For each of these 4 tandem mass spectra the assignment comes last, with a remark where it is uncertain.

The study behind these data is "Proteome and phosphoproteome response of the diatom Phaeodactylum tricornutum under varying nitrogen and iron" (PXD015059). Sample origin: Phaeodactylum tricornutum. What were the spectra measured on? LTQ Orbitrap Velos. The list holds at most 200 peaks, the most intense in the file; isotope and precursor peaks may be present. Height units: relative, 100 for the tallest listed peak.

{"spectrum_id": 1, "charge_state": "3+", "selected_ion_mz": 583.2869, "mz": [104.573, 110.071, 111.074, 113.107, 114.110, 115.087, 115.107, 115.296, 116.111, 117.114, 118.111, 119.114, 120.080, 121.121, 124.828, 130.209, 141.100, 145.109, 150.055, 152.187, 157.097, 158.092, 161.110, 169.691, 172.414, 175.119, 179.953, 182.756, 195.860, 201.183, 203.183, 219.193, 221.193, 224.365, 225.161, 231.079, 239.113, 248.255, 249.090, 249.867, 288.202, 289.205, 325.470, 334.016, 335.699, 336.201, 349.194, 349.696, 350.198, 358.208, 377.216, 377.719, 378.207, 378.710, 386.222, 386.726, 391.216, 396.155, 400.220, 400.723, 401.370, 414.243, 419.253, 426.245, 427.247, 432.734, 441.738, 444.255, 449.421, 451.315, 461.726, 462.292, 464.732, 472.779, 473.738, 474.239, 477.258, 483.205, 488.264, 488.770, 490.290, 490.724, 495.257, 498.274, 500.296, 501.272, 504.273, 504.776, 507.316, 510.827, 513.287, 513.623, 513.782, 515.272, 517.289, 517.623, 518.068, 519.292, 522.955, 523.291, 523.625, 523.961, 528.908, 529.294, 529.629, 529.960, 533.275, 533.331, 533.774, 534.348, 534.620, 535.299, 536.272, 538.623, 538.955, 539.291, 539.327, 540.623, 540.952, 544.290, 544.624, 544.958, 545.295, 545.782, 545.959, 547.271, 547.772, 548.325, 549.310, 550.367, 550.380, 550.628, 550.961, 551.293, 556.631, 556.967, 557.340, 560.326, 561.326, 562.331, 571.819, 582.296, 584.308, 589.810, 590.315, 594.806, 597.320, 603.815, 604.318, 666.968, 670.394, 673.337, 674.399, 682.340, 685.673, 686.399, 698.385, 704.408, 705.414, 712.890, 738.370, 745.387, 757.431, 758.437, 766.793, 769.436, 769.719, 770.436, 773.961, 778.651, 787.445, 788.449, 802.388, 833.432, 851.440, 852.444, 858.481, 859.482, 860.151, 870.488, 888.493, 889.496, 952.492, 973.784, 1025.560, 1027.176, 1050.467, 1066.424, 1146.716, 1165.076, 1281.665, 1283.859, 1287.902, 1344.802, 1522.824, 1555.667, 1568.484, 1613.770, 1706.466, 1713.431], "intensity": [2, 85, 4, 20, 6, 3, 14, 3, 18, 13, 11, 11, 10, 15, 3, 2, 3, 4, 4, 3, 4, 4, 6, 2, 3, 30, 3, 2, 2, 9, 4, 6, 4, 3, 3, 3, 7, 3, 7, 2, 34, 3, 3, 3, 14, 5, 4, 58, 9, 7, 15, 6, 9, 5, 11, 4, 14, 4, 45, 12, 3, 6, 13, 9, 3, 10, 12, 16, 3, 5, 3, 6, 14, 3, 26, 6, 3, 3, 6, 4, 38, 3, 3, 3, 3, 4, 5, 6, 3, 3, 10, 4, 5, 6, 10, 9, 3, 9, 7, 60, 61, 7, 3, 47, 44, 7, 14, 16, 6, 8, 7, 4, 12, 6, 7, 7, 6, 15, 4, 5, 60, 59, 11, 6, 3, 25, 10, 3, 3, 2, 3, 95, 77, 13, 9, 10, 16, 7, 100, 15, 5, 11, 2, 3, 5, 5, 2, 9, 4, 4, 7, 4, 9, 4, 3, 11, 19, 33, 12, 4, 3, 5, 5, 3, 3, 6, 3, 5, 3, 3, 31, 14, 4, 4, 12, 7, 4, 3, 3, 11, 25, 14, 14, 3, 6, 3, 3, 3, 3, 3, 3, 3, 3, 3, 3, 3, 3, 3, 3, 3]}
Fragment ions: 110.071 -> immonium H; 111.074 -> immonium H M+1; 113.107 -> reporter; 114.110 -> reporter; 115.107 -> reporter; 116.111 -> reporter; 117.114 -> reporter; 118.111 -> reporter; 119.114 -> reporter; 121.121 -> reporter; 158.092 -> y1-NH3; 175.119 -> y1; 231.079 -> int. TM[Oxidation]-H2O; 239.113 -> int. HT; 249.090 -> int. TM[Oxidation]; 288.202 -> y2; 289.205 -> y2 M+1; 349.696 -> b4²⁺; 350.198 -> b4²⁺ M+1; 358.208 -> y3-NH3; 391.216 -> b5-H2O²⁺; 396.155 -> int. TM[Oxidation]F; 400.220 -> b5²⁺; 400.723 -> b5²⁺ M+1; 419.253 -> b1; 444.255 -> y4-H3PO4; 462.292 -> a2; 464.732 -> b6-H2O²⁺; 473.738 -> b6²⁺; 474.239 -> b6²⁺ M+1; 490.290 -> b2; 533.331 -> a3; 547.271 -> b7²⁺; 547.772 -> b7²⁺ M+1; 550.628 -> prec-H3PO4³⁺; 550.961 -> prec-H3PO4³⁺ M+1; 551.293 -> prec-H3PO4³⁺ M+2; 557.340 -> y5-H3PO4; 561.326 -> b3; 562.331 -> b3 M+1; 594.806 -> b8-H2O²⁺; 603.815 -> b8²⁺; 604.318 -> b8²⁺ M+1; 670.394 -> a4; 698.385 -> b4; 704.408 -> y6-H3PO4; 705.414 -> y6-H3PO4 M+1; 802.388 -> y6; 851.440 -> y7-H3PO4; 852.444 -> y7-H3PO4 M+1; 952.492 -> y8-H3PO4; 1050.467 -> y8
Putative peptide: [iTRAQ8plex]-NAAHTM[Oxidation]FLS[Phospho]SLR
Posterior probability: 65%
Alternatives: [iTRAQ8plex]-NAAHTM[Oxidation]FLSS[Phospho]LR, 30%
Localization is not certain.

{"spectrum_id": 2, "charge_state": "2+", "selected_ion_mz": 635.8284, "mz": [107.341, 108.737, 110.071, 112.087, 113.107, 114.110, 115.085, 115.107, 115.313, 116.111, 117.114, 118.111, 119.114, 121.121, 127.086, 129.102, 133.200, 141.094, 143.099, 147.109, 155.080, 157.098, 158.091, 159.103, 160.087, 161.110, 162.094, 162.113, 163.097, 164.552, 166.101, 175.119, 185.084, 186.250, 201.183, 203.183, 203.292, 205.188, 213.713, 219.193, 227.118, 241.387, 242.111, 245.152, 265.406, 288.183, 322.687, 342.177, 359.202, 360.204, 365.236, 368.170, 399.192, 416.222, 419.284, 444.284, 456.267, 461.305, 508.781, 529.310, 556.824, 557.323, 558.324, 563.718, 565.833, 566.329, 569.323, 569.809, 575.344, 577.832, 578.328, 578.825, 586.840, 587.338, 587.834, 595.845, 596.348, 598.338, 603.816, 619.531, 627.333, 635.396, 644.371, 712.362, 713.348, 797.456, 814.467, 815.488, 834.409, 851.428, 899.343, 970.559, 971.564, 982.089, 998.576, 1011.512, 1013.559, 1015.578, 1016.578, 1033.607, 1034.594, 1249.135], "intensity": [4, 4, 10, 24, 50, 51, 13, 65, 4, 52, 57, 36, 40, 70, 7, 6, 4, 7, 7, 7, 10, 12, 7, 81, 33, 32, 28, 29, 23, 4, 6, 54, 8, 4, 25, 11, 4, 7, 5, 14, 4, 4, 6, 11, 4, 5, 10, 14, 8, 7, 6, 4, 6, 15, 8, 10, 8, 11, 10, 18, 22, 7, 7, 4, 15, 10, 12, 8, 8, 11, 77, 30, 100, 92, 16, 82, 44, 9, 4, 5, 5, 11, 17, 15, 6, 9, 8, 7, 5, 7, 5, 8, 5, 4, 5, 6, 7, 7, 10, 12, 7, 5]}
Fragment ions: 112.087 -> immonium R-NH3; 113.107 -> reporter; 114.110 -> reporter; 115.107 -> reporter; 116.111 -> reporter; 117.114 -> reporter; 118.111 -> reporter; 119.114 -> reporter; 121.121 -> reporter; 158.091 -> y1-NH3; 175.119 -> y1; 242.111 -> int. GPS; 342.177 -> y3-NH3; 359.202 -> y3; 399.192 -> y4-NH3; 416.222 -> y4; 456.267 -> b6-H3PO4²⁺; 461.305 -> b1; 529.310 -> y5; 575.344 -> b2; 586.840 -> prec-H3PO4²⁺; 587.338 -> prec-H3PO4²⁺ M+1; 587.834 -> prec-H3PO4²⁺ M+2; 598.338 -> y6-H3PO4; 627.333 -> prec-NH3²⁺; 644.371 -> b3-H3PO4; 712.362 -> y7-H3PO4; 814.467 -> b5-H3PO4; 998.576 -> b7-H3PO4
Putative peptide: [iTRAQ8plex]-RNS[Phospho]LGPSR
Posterior probability: 99%
Alternatives: none found
Chemical formula: C42[13C]7H88N18[15N]O18P
Matched intensity: 48%

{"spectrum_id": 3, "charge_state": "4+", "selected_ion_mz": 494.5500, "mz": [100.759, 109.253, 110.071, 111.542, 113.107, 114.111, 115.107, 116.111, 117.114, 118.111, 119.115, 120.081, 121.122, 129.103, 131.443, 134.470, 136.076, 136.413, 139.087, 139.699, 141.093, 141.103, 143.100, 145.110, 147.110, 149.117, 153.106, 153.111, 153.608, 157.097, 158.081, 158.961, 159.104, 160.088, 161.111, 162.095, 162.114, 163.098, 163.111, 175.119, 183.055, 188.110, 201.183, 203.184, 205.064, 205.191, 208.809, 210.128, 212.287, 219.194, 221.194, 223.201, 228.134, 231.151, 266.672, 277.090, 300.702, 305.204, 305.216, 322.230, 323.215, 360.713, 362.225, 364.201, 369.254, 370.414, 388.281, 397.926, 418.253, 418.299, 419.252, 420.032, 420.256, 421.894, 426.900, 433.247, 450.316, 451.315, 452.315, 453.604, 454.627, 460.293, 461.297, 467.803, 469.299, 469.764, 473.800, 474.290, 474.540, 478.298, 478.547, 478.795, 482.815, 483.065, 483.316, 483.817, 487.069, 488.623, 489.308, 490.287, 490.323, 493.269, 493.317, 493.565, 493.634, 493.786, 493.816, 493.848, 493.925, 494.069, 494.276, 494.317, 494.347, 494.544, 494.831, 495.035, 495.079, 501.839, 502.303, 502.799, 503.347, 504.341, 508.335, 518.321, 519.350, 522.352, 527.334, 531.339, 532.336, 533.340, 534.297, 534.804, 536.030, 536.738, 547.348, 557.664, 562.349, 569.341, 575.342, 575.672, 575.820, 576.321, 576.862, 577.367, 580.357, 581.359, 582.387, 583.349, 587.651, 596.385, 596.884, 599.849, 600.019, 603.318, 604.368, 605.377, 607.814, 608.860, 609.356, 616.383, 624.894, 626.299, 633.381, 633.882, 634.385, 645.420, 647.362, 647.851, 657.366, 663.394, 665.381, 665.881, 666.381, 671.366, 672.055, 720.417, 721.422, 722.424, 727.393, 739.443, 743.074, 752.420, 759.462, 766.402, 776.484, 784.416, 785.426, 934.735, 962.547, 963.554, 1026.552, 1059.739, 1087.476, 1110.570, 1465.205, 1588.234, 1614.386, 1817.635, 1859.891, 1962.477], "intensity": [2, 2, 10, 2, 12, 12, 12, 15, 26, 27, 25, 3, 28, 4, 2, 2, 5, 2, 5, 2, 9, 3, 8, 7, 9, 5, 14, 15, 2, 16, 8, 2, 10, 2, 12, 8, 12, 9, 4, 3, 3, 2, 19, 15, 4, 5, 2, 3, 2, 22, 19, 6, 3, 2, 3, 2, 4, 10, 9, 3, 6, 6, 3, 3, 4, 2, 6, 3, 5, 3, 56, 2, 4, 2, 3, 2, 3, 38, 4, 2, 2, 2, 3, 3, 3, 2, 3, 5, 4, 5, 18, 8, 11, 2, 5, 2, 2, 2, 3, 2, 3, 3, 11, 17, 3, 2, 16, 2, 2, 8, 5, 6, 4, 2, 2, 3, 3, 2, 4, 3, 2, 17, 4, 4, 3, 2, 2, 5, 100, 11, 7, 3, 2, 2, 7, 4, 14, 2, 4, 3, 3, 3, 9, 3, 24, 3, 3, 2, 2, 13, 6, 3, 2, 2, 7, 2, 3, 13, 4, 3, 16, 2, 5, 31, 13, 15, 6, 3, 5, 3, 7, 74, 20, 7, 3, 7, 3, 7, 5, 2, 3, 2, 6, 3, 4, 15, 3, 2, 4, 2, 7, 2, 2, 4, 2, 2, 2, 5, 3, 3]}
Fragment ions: 113.107 -> reporter; 114.111 -> reporter; 115.107 -> reporter; 116.111 -> reporter; 117.114 -> reporter; 118.111 -> reporter; 119.115 -> reporter; 121.122 -> reporter; 205.064 -> int. GM[Oxidation]; 228.134 -> int. IN; 305.216 -> cleaved tag; 364.201 -> y3²⁺; 419.252 -> b1; 420.256 -> b1 M+1; 451.315 -> y1; 452.315 -> y1 M+1; 478.547 -> prec-CH4SO⁴⁺; 478.795 -> prec-CH4SO⁴⁺ M+1; 490.287 -> prec-NH3⁴⁺; 490.323 -> int. K[iTRAQ8plex]G; 494.544 -> prec⁴⁺; 504.341 -> a2; 519.350 -> int. NK[iTRAQ8plex]-CO; 532.336 -> b2; 533.340 -> b2 M+1; 547.348 -> int. NK[iTRAQ8plex]; 562.349 -> y2-H2O; 576.862 -> y5-CH4SO²⁺; 577.367 -> y5-CH4SO²⁺ M+1; 580.357 -> y2; 581.359 -> y2 M+1; 596.385 -> b5²⁺; 596.884 -> b5²⁺ M+1; 599.849 -> y5-H2O²⁺; 604.368 -> int. NK[iTRAQ8plex]G; 605.377 -> int. NK[iTRAQ8plex]G M+1; 608.860 -> y5²⁺; 609.356 -> y5²⁺ M+1; 616.383 -> b6-NH3²⁺; 624.894 -> b6²⁺; 633.882 -> y6-CH4SO²⁺; 634.385 -> y6-CH4SO²⁺ M+1; 645.420 -> b3; 657.366 -> y6-NH3²⁺; 663.394 -> y3-CH4SO; 665.881 -> y6²⁺; 666.381 -> y6²⁺ M+1; 720.417 -> y4-CH4SO; 721.422 -> y4-CH4SO M+1; 722.424 -> y7²⁺; 727.393 -> y3; 759.462 -> b4; 766.402 -> y4-H2O; 784.416 -> y4; 785.426 -> y4 M+1
Putative peptide: [iTRAQ8plex]-NLINK[iTRAQ8plex]GM[Oxidation]EK[iTRAQ8plex]
Posterior probability: 99%
Alternatives: none found
Chemical formula: C65[13C]21H151N22[15N]3O24S
Matched intensity: 53%

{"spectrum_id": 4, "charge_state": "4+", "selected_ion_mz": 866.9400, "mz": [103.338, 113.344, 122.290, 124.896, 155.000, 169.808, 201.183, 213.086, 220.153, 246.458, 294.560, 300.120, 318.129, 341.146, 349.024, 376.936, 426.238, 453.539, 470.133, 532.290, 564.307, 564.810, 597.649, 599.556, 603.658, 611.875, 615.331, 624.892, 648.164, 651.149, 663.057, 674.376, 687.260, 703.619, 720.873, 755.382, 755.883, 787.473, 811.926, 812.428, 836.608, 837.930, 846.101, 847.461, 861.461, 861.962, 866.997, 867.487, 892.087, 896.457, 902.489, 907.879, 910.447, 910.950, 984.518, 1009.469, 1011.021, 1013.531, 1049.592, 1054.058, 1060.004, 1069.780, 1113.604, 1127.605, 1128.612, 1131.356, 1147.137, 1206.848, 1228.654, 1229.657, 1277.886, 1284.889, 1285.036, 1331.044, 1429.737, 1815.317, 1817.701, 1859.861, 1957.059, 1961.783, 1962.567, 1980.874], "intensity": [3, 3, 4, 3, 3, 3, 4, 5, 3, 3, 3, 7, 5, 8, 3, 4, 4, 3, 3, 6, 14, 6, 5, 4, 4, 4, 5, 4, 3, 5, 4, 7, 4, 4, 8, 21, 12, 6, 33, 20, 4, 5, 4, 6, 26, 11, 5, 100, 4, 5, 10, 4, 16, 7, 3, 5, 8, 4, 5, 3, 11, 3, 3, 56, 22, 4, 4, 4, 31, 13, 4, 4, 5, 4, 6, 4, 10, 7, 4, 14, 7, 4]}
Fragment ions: nothing assigned
Putative peptide: not identified